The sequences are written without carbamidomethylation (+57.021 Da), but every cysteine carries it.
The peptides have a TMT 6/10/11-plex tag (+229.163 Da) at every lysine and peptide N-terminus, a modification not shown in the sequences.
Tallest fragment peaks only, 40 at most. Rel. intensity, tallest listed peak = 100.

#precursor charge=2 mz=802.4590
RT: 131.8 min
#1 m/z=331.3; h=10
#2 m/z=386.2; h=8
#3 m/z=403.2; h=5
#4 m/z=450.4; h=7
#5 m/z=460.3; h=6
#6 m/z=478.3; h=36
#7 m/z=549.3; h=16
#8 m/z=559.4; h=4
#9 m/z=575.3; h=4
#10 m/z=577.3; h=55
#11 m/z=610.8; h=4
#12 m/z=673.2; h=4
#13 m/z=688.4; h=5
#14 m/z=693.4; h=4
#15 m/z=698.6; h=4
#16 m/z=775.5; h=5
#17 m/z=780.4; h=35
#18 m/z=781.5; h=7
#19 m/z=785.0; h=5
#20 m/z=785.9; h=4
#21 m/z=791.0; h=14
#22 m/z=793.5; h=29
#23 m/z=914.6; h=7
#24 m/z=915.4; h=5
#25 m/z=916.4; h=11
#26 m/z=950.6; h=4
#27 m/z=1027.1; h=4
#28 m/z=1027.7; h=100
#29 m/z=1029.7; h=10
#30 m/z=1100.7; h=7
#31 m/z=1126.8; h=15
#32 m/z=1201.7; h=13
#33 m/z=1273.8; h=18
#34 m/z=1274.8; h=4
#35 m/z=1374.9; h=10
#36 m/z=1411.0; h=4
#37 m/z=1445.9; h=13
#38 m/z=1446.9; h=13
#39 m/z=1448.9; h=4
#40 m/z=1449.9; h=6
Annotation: [(403.2, "y3 +PMR"), (575.3, "y5 +AT"), (688.4, "y6 +L"), (1027.7, "y9 +PEL"), (1126.8, "y10 +V"), (1273.8, "y11 +F"), (331.3, "b1 +T"), (478.3, "b2 +F"), (577.3, "b3 +V"), (916.4, "b6 +PEL"), (1029.7, "b7 +L"), (1100.7, "b8 +A"), (1201.7, "b9 +T"), (386.2, "y3-NH3"), (460.3, "b2-H2O"), (559.4, "b3-H2O"), (450.4, "a2"), (549.3, "a3"), (775.5, "a5"), (793.5, "p-H2O(2+)"), (1274.8, "y11+i")]
First choice: TFVPELLATPMR (confidence 99%)
Monoisotopic mass: 1602.9006 Da | Share of listed intensity explained: 71% | Backbone bonds with an ion: 7 of 11 | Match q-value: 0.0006 | Taxon: Paratrimastix pyriformis

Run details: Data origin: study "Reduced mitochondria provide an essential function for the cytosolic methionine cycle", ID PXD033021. Organism: Paratrimastix pyriformis. Experimental condition: material: cells; tmt channels: differential centrifugation subcellular fractions (LOPIT). Protein digestion was performed with trypsin. Instrument: Orbitrap Fusion; fragmentation: CID. The fragment scans are low resolution (about ±0.5 m/z).